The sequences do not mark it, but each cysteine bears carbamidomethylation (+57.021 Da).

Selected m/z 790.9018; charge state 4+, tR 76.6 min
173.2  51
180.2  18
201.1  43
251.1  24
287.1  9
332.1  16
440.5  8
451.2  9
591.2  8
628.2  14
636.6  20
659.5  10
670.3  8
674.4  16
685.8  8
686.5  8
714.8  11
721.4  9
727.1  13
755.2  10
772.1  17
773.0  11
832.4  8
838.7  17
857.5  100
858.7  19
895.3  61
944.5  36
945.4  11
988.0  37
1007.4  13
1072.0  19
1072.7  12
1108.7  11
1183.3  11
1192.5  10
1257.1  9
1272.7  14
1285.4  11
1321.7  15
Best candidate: TVMFLGEQIEDQKVTAVYFNQGMKVER 99%
Molecular formula: C140H222N36O43S2
Theoretical neutral mass: 3159.5733 Da
Explained intensity: 48%
Backbone bonds with an ion: 12 of 26
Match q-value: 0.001
Residues the ladder does not order: T1-V2, F4-L5, Q8-I9, D11-V14, F19-R27
Assignments:
- 1108.7: y9
- 636.6: y10++
- 685.8: y11++
- 721.4: y12++
- 772.1: y13++
- 1007.4: y17++
- 1072.0: y18++
- 714.8: y18+++
- 1192.5: y20++
- 1257.1: y21++
- 1285.4: y22++
- 857.5: y22+++
- 201.1: b2
- 332.1: b3
- 287.1: y2-NH3
- 173.2: a2
- 451.2: a4

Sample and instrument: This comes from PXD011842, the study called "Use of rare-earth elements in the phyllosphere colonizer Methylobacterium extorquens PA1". Sample source (organism): Methylorubrum extorquens PA1. The sample: strain: PA1; material: bacterial cells. For digestion, trypsin was used. Note that the data were acquired on Orbitrap Fusion with HCD fragmentation. Fragments were measured at unit resolution, so match them within 0.5 m/z.